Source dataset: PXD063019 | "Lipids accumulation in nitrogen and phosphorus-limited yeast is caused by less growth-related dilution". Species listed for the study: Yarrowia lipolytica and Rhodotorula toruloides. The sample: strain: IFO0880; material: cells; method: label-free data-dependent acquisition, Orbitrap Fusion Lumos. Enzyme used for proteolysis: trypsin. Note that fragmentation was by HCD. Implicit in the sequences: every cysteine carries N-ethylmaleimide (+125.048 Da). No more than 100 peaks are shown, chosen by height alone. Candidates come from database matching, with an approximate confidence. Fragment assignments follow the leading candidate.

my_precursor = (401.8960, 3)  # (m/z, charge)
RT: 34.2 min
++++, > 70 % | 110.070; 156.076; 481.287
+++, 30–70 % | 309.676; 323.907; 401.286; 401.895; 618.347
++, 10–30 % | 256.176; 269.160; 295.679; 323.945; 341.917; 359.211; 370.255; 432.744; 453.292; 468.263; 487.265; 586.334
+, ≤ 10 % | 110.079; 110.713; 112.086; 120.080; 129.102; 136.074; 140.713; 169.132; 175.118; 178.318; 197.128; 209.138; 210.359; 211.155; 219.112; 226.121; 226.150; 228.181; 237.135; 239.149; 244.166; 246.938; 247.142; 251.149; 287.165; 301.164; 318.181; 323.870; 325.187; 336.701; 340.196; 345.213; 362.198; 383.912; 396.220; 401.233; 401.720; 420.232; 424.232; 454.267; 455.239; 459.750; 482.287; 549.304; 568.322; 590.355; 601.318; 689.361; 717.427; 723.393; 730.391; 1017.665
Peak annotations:
| m/z | ion |
|---|---|
| 110.07 | Imm-H |
| 112.09 | Imm-R-NH3 |
| 120.08 | b2-NH3++ |
| 156.08 | y1 |
| 169.13 | internal VP-CO |
| 197.13 | internal VP |
| 209.14 | internal HV-CO |
| 219.11 | internal FA |
| 228.18 | a2 |
| 237.14 | internal HV |
| 239.15 | b2-NH3 |
| 247.14 | internal VF |
| 251.15 | y2-H2O |
| 256.18 | b2 |
| 269.16 | y2 |
| 301.16 | b5-NH3++ |
| 309.68 | b5++ |
| 318.18 | internal VFA |
| 325.19 | internal VPQ |
| 340.20 | y3 |
| 359.21 | b6++ |
| 362.20 | y6++ |
| 396.22 | precursor-NH3+++ |
| 401.90 | precursor+++ |
| 424.23 | b7-NH3++ |
| 432.74 | b7++ |
| 453.29 | a4 |
| 455.24 | internal HVFA |
| 459.75 | b8-NH3++ |
| 468.26 | b8++ |
| 481.29 | b4 |
| 482.29 | b4 13C |
| 487.27 | y4 |
| 586.33 | y5 |
| 590.36 | a5 |
| 601.32 | b5-NH3 |
| 618.35 | b5 |
| 723.39 | y6 |
Sequences that fit: {"RVPQHVFALH": 0.99}
Molecular formula: C56H86N18O12 | Monoisotopic mass: 1202.6673 Da | Precursor error: -0.9 ppm | Neutral mass: 1202.666 Da | Termini: one end was not made by the enzyme | Stretches of unproven order: R1-V2, P3-Q4